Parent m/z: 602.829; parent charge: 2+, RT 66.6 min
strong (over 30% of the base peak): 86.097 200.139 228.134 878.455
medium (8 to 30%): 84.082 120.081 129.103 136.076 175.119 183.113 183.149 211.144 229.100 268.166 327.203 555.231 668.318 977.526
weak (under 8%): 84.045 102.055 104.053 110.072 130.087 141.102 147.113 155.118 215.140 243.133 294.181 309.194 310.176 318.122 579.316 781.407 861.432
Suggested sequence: NLVPLLGYC[Carbamidomethyl]R (very strong, 99%)
Modifications: carbamidomethylation on C9
Monoisotopic mass: 1203.6434 Da
Matched intensity: 78%
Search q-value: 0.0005
Neutral mass: 1203.643 Da
Fragment assignments:
ion	m/z
y1	175.119
y4	555.231
y5	668.318
y6	781.407
y7	878.455
y8	977.526
b2	228.134
b3	327.203
y2-17	318.122
y7-17	861.432
b3-18	309.194
b3-17	310.176
a2	200.139
int. PL-28	183.149
int. PL	211.144
Imm-L/I	86.097
Imm-Y	136.076

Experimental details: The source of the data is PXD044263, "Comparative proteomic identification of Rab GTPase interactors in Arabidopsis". Taxonomy: Arabidopsis thaliana. Sample conditions: strain: Col-0; material: roots; treatment: naphthyl acetic acid; dose: 5 µM; time: 3 days after treatment (17 days growth); medium: 0.3x Murashige and Skoog, 1% sucrose, liquid; extract: anti-GFP co-immunoprecipitation of crosslinked microsomes. The digest was prepared with trypsin. Mass spectrometer: Q Exactive.